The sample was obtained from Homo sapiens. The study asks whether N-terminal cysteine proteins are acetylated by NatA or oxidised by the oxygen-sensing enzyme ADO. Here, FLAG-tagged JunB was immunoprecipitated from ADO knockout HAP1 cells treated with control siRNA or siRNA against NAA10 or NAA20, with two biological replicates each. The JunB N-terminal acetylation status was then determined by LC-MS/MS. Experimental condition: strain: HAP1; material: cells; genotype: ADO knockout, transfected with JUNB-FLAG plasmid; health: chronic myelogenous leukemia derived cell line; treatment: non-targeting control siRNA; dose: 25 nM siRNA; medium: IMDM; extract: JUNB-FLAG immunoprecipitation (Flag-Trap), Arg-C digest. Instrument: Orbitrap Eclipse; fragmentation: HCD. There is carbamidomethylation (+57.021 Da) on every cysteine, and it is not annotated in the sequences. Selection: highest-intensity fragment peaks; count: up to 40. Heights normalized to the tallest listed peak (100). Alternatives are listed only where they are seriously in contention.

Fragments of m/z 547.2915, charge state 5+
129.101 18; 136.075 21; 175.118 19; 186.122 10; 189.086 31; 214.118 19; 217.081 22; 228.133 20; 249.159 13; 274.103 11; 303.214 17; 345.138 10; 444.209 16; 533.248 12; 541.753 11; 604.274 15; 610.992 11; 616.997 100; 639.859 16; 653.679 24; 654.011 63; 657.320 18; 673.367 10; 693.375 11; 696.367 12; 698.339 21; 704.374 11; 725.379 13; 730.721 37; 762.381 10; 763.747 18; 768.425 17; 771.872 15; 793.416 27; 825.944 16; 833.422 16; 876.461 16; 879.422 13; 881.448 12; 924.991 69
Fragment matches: {"616.997": "y(15)+++", "924.991": "y(15)++", "730.721": "y(18)+++", "189.086": "a(2)", "217.081": "b(2)", "228.133": "VQ internal", "175.118": "y(1)", "214.118": "VN internal", "763.747": "y(19)+++", "657.320": "b(7)", "303.214": "y(2)", "768.425": "y(12)++", "444.209": "b(5)", "639.859": "y(10)++", "825.944": "y(13)++", "876.461": "y(14)++", "704.374": "y(11)++", "274.103": "b(3)", "345.138": "b(4)", "186.122": "VN-CO internal"}
Match: SEGAVVNVQPTDKEFTVRLETEKR
Reliability: confident
Monoisotopic mass: 2731.4141 Da; Explained intensity: 59%; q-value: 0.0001; From protein: Immunoglobulin superfamily member 3 (IGSF3, O75054); Protein positions: 267-290; Observed mass: 2731.421 Da; Residues whose order the peaks leave open: S1-E2, V8-Q9, F15-E22